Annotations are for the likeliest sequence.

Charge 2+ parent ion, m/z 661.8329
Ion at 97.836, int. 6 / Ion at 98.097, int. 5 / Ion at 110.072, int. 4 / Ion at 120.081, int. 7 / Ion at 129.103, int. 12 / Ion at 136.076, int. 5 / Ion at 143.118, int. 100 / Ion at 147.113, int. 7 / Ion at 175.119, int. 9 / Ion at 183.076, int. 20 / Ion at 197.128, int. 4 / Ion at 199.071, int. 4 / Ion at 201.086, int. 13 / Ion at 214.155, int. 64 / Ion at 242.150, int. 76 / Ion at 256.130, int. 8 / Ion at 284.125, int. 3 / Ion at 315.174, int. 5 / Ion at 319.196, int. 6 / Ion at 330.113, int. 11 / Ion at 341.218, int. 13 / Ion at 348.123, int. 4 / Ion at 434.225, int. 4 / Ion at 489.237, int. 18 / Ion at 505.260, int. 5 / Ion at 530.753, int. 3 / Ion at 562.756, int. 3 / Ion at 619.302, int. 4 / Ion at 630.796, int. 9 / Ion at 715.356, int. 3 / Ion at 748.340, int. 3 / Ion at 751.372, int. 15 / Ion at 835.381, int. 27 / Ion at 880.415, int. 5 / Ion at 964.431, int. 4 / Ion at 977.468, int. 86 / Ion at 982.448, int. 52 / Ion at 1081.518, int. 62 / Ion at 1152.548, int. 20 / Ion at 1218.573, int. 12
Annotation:
immonium F: 120.081
y1-H2O: 129.103
a1: 143.118
y1: 147.113
a2: 214.155
b2: 242.150
y3: 319.196
b3: 341.218
y4: 434.225
y5: 505.260
y6: 619.302
y7: 748.340
y8: 835.381
y9-H2O: 964.431
y9: 982.448
y10: 1081.518
y11: 1152.548
Peptide: (+57.02)-IAVFSENADTAK - more likely than not, 80%
Neutral mass: 1321.651 Da

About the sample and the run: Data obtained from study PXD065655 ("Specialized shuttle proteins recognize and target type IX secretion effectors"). The sample originates from Flavobacterium johnsoniae. Experimental condition: strain: CJ1827 (streptomycin-resistant derivative of ATCC 17061); material: cell lysate; medium: Casitone Yeast Extract (CYE); extract: anti-GFP co-immunoprecipitation after DSSO cross-linking. Proteins were proteolysed with trypsin. The data come from Q Exactive Plus. Fragment m/z values are singly charged equivalents where a charge could be assigned, and as recorded otherwise.